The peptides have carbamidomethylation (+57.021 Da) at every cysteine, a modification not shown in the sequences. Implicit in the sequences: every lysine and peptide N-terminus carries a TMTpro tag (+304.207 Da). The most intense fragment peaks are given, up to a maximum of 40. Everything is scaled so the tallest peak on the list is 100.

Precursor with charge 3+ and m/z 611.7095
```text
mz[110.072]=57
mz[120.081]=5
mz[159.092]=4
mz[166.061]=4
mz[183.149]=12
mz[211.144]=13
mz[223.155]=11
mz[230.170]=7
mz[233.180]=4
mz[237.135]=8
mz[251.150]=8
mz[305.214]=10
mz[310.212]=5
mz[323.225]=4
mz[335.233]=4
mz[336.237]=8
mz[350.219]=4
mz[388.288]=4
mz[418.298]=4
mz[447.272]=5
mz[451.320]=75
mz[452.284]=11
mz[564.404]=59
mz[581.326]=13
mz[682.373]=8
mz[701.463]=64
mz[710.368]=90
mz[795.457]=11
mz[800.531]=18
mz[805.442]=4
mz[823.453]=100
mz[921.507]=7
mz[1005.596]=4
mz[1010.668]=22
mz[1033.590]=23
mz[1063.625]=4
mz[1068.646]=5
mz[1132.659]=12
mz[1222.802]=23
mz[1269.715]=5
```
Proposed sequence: FEEIPIVHIK
Reliability: high, 99%
Monoisotopic mass: 1832.1057 Da
Precursor error: +0.5 ppm
Matched intensity: 89%
From protein: Small ribosomal subunit protein uS11m (MRPS11, A0A9F2N5C8)
Protein positions: 76-85
Species: Python bivittatus
Order not shown by the fragments: P5-I6
Labelled peaks: 451.32 = y1, 564.40 = y2, 701.46 = y3, 800.53 = y4, 1010.67 = y6, 452.28 = b1, 581.33 = b2, 710.37 = b3, 823.45 = b4, 1033.59 = b6, 1132.66 = b7, 1269.72 = b8, 805.44 = b4-H2O, 682.37 = a3, 795.46 = a4, 1005.60 = a6, 183.15 = int. IP-CO, 211.14 = int. IP, 223.16 = int. HI-CO, 237.14 = int. VH, 251.15 = int. HI, 310.21 = int. PIV, 350.22 = int. IVH, 447.27 = int. PIVH, 110.07 = imm. H, 120.08 = imm. F, 305.21 = whole tag

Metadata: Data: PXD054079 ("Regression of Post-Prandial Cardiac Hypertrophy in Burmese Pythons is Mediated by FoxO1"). Species sampled: Python bivittatus. Proteins were proteolysed with trypsin. The mass spectrometer used for acquisition was Q Exactive HF-X. Charge deconvolution was applied to those fragments whose charge was readable.